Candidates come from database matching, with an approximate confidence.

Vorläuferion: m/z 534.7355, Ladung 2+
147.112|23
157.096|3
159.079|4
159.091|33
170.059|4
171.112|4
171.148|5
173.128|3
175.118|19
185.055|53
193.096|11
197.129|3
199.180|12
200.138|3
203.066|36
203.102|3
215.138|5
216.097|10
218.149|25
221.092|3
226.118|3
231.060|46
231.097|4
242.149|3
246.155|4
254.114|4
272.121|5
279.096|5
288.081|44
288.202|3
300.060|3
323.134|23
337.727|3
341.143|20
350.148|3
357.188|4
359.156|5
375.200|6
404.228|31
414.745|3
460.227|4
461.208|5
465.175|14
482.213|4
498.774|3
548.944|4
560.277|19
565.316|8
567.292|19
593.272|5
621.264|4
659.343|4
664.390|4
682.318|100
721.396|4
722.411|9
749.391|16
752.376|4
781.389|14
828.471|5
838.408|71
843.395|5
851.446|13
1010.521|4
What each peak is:
- y1, 147.11
- int GV, 157.10
- immonium W, 159.09
- y2-18, 200.14
- a2, 203.07
- y2, 218.15
- b2, 231.06
- int DGV, 272.12
- int DY, 279.10
- b3, 288.08
- int YW, 350.15
- y3, 404.23
- int DYW, 465.18
- y4, 567.29
- y5, 682.32
- y6, 781.39
- y7, 838.41
Assignment: DDGVDYWAK [0.99]
Modifications: none
Chemical formula: C48H65N11O17
Monoisotopic mass: 1067.4560 Da
Share of listed intensity explained: 58%
Bonds covered: 7 of 8
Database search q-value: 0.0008
From protein: Bcl-2-associated transcription factor 1 (BCLAF1, Q9NYF8)
Order taken from the database: none

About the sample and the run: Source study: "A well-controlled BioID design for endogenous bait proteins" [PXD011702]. The sample analysed here came from Homo sapiens. Experimental condition: strain: HCT116; material: cells; treatment: doxorubicin and biotin; dose: doxorubicin 1 µM; biotin 50 µM; time: 24 h; medium: McCoy's 5A with dialyzed FBS; extract: streptavidin enrichment of biotinylated proteins. Enzyme used for proteolysis: trypsin. Spectra were acquired on Q Exactive. The software merged each recognised isotope cluster into one peak at charge 1.